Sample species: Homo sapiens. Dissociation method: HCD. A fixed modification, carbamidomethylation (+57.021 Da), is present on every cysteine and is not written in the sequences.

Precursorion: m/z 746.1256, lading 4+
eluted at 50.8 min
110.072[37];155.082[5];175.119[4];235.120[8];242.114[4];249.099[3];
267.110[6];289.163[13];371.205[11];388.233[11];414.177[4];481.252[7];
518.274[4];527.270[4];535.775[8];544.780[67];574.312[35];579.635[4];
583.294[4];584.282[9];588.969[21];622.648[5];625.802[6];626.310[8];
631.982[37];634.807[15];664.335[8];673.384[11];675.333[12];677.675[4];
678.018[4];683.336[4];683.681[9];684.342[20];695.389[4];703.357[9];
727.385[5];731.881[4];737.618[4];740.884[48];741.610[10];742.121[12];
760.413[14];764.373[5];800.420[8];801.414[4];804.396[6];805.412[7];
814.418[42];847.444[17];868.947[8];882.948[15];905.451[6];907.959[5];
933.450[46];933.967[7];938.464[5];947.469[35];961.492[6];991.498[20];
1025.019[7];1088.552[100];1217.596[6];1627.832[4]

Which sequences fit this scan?
RVDFGQTEPHTVLFHEPGSSSVWVGGR
Posterior probability: 0.99

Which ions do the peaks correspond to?
ion	m/z
y11	1088.552
y11^2+	544.780
b13^2+	740.884
b8	933.450
b14^2+	814.418
Imm-H	110.072
b16^3+	631.982
b16^2+	947.469
y5	574.312
b15^3+	588.969
y10	991.498
b12^2+	684.342
y8	847.444
b11^2+	634.807
b15^2+	882.948
y7	760.413
y3	289.163
b12-H2O^2+	675.333
y6	673.384
b3	371.205
y4	388.233
y19^3+	683.681
b6	703.357
b10^2+	584.282
internal PH	235.120
b17^3+	664.335
y11-H2O^2+	535.775
b14-H2O^2+	805.412
y19^2+	1025.019
b11-H2O^2+	625.802
a8	905.451
y12	1217.596
b7	804.396
internal HE	267.110
b16-H2O^2+	938.464
internal PG	155.082
y17^2+	907.959
b14	1627.832
b13-H2O^2+	731.881
b18^3+	683.336
internal FHE	414.177
internal PHTVLF	695.389
b4	518.274
internal PGS	242.114
y1	175.119
internal HE-H2O	249.099

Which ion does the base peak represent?
m/z 1088.552 is due to y11, that is, the last 11 residues (PGSSSVWVGGR), charge 1+.

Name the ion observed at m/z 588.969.
The identity of the m/z 588.969 peak is b15^3+: the first 15 residues (RVDFGQTEPHTVLFH), charge 3+.

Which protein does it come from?
Semaphorin-7A (SEMA7A, O75326), residues 66 to 92.